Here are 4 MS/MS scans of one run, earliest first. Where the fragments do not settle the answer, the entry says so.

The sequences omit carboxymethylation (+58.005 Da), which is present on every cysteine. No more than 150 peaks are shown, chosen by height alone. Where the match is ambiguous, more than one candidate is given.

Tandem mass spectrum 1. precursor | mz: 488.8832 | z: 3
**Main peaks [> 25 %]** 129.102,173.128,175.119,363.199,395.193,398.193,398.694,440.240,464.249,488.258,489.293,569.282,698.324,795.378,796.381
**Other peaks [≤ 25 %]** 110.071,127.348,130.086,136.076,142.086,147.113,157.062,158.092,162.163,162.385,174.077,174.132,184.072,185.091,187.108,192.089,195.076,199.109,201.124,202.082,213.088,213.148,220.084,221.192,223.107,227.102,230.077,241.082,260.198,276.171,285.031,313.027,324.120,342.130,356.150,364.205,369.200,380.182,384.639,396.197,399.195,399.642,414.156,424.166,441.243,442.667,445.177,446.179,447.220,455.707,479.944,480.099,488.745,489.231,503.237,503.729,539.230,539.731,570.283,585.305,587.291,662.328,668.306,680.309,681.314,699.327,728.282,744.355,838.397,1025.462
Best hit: EET[Dehydrated]VNDPEEAGHR, 40%; alternatively EE[Dehydrated]TVNDPEEAGHR, 30%; alternatively E[Dehydrated]ETVNDPEEAGHR, 10%; alternatively EETVND[Dehydrated]PEEAGHR, 5%
The fragments leave the site open.
From protein: Nucleolar protein 56 (NOP56, O00567) | Residues: 541-553
Peak labels (top candidate): 110.071 (Imm-H) | 158.092 (y1-NH3) | 175.119 (y1) | 185.091 (ET[Dehydrated]-CO internal) | 195.076 (ET[Dehydrated]-H2O internal) | 199.109 (PE-CO internal) | 202.082 (ND-CO internal) | 213.088 (ET[Dehydrated] internal) | 227.102 (PE internal) | 230.077 (ND internal) | 241.082 (b2-H2O) | 324.120 (b3-H2O) | 342.130 (b3) | 356.150 (PEE internal) | 369.200 (y3) | 398.193 (y7²⁺) | 398.694 (y7²⁺ 13C) | 399.195 (y7²⁺ 13C2) | 440.240 (y4) | 441.243 (y4 13C) | 455.707 (y8²⁺) | 503.729 (y9-H2O²⁺) | 569.282 (y5) | 570.283 (y5 13C) | 668.306 (y12²⁺) | 680.309 (y6-H2O) | 681.314 (y6-H2O 13C) | 698.324 (y6) | 699.327 (y6 13C) | 795.378 (y7) | 796.381 (y7 13C)

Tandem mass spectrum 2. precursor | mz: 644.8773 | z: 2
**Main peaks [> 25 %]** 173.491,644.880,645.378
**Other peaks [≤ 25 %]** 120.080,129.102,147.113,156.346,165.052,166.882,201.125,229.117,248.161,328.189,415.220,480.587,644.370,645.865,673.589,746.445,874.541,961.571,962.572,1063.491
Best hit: [Formyl]-SLVSKGTLVQTK, 80%; alternatively S[Formyl]LVSKGTLVQTK, 5%
The fragments leave the site open.
Peak labels (top candidate): 129.102 (y1-H2O) | 147.113 (y1) | 201.125 (a2) | 229.117 (b2) | 248.161 (y2) | 328.189 (b3) | 415.220 (b4) | 644.880 (prec²⁺) | 645.378 (prec²⁺ 13C) | 746.445 (y7) | 874.541 (y8) | 961.571 (y9) | 962.572 (y9 13C)

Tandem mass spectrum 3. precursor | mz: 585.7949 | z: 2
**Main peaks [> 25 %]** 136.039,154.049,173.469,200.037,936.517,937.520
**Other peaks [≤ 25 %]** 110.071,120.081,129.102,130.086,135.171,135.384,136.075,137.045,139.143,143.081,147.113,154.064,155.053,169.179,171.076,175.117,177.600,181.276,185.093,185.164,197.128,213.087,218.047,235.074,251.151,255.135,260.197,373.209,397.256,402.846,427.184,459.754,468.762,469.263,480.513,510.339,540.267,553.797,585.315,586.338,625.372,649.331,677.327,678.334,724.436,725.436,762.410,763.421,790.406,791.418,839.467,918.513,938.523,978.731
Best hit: SM[Oxidation]PDVDLHLK, 99%
Monoisotopic mass: 1169.5751 Da | From protein: Neuroblast differentiation-associated protein AHNAK (AHNAK, Q09666)
Peak labels: 110.071 (Imm-H) | 129.102 (y1-H2O) | 130.086 (y1-NH3) | 147.113 (y1) | 171.076 (b2-CH4SO) | 185.093 (PD-CO internal) | 213.087 (PD internal) | 235.074 (b2) | 251.151 (LH internal) | 260.197 (y2) | 397.256 (y3) | 427.184 (PDVD internal) | 459.754 (y8-H2O²⁺) | 468.762 (y8²⁺) | 469.263 (y8²⁺ 13C) | 510.339 (y4) | 540.267 (PDVDL internal) | 553.797 (prec-CH4SO²⁺) | 625.372 (y5) | 677.327 (PDVDLH internal) | 678.334 (PDVDLH internal 13C) | 724.436 (y6) | 725.436 (y6 13C) | 839.467 (y7) | 918.513 (y8-H2O) | 936.517 (y8) | 937.520 (y8 13C) | 938.523 (y8 13C2)

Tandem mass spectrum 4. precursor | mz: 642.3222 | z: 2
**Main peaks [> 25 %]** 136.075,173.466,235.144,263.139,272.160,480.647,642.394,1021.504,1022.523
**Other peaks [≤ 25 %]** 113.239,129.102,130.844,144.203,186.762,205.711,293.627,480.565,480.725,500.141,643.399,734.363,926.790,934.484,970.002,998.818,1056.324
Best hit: YVSSLTEEIS[Formyl]K, 30%; alternatively YVSSLT[Formyl]EEISK, 10%; alternatively something else, 60%
The fragments leave the site open.
Peak labels (top candidate): 129.102 (y1-H2O) | 136.075 (Imm-Y) | 235.144 (a2) | 263.139 (b2) | 734.363 (y6) | 934.484 (y8) | 1021.504 (y9) | 1022.523 (b9)

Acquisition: This sample is of Homo sapiens origin. Doxycycline-induced BirA-Rho GTPase, 50 uM biotin 16 h, RIPA lysis, streptavidin pulldown, gel stacking band, trypsin digestion, nanoLC 3 h gradient, Orbitrap Fusion HCD, Mascot search. Conditions of this sample: material: immortalized podocytes, streptavidin pulldown. Digestion protease: trypsin. The spectra were recorded on Orbitrap Fusion.